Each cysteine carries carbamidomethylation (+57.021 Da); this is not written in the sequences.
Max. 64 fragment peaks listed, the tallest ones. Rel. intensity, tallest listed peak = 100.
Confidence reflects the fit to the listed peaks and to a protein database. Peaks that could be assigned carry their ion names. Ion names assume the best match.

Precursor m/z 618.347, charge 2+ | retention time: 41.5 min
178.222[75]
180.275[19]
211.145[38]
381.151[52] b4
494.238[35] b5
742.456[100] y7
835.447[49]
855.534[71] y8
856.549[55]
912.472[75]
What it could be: {"DAGHIAGLNVLR": "60%"}
Measured neutral mass: 1234.679 Da

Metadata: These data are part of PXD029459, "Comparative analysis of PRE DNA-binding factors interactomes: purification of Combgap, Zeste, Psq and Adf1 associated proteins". Organism of origin: Drosophila melanogaster. Sample conditions: strain: S2 cells; material: nuclear extract; extract: immunoprecipitation eluate. The protease used was trypsin. For these measurements the instrument was Orbitrap Fusion Lumos.